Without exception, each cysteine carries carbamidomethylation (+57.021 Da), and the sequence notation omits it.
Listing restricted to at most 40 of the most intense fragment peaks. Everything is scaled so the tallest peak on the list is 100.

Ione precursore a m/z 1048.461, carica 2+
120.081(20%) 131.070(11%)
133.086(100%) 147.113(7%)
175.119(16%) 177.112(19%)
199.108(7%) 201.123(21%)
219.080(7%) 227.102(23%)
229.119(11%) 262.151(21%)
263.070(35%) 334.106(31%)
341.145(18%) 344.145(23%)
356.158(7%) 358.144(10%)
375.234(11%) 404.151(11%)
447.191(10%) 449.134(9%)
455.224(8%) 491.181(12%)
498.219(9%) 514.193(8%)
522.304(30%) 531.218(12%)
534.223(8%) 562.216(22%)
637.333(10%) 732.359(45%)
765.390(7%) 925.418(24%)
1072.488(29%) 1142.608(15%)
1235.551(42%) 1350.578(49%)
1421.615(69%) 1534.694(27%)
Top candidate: DIDM(ox)ALADYFCQDFISR
P(correct): 99%
PTMs: oxidation on M4; Cleavages seen: 15 of 16; Residues the ladder does not order: D1-I2
Ion assignments:
y1	175.12
y2	262.15
y3	375.23
y4	522.30
y5	637.33
y6	765.39
y7	925.42
y8	1072.49
y9	1235.55
y10	1350.58
y11	1421.62
y12	1534.69
b2	229.12
b3	344.15
b4	491.18
b5	562.22
b5-CH4SO	498.22
a2	201.12
a5	534.22
internal M(ox)A	219.08
internal DM(ox)	263.07
internal DM(ox)A	334.11
internal IDM(ox)A	447.19
immonium F	120.08

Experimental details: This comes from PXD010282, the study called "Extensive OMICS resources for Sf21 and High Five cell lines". The study covers Spodoptera frugiperda and Trichoplusia ni. Sample details: strain: Sf21; material: cells; extract: tryptic peptides, high pH reversed-phase prefractionated; method: MaxQuant Andromeda peak list, HCD FTMS. Protease for the digest: trypsin. The software merged each recognised isotope cluster into one peak at charge 1.